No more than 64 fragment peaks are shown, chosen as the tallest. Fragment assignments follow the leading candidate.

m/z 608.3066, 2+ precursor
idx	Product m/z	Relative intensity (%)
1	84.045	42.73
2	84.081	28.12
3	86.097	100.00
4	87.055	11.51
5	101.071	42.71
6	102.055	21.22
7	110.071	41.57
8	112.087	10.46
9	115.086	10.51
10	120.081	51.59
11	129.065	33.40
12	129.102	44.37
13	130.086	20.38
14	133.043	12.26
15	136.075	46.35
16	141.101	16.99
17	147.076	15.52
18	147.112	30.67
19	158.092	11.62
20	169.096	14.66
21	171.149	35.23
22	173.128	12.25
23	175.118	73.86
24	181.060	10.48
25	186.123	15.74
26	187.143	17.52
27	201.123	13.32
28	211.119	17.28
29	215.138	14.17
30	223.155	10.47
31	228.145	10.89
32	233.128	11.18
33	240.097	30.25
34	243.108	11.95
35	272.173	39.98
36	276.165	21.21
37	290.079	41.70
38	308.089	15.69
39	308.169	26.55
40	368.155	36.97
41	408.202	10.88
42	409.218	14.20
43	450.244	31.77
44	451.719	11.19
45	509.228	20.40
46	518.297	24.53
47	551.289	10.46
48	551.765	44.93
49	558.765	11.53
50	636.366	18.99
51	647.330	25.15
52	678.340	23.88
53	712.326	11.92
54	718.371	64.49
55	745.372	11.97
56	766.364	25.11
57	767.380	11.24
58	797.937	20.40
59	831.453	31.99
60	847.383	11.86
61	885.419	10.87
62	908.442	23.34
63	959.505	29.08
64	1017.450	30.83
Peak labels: none made
Interpretation: no peptide assigned

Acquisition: The sample originates from Mus musculus. Experimental condition: genotype: wild type. The proteins underwent trypsin digestion. Mass spectrometer: Q Exactive Plus. Fragmentation method: HCD.